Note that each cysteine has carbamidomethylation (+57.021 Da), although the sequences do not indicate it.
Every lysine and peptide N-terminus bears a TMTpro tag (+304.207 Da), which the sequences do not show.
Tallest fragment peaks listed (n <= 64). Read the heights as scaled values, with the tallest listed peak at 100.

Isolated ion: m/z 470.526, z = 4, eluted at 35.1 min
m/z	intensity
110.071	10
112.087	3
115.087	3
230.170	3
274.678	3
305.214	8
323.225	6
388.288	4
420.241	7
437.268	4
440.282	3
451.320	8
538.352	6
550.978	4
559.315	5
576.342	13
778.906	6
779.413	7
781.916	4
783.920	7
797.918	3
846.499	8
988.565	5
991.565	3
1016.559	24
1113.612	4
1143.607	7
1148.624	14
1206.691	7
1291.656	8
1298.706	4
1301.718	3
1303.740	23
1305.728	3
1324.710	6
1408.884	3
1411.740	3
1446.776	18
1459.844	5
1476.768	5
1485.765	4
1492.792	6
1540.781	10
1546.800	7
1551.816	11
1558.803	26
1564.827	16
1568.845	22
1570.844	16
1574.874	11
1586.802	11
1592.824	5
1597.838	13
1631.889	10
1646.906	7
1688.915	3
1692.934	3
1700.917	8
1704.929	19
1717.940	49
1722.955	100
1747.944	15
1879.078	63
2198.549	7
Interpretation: DRPGFRPPNSK 99%
Molecular formula: C71[13C]14H137N21[15N]4O22
Calculated mass: 1878.0721 Da
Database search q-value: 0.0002
Order not fixed by the main ion series: G4-R6, P7-N9
Ions assigned:
451.320  y1
538.352  y2
846.499  y5
1206.691  y8
1303.740  y9
1459.844  y10
420.241  b1
576.342  b2
559.315  b2-NH3
1016.559  b6-NH3
1113.612  b7-NH3
1324.710  b9-NH3
1411.740  b10-NH3
1879.078  parent
112.087  imm(R-NH3)
305.214  tag ion

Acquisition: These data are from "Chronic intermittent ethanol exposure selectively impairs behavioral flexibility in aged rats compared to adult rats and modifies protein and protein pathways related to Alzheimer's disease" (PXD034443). Derived from Rattus norvegicus. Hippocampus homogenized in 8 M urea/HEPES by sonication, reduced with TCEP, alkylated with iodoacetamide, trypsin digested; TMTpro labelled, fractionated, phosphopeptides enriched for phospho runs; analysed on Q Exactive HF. The proteins were cleaved with trypsin. Note that the instrument was Q Exactive HF.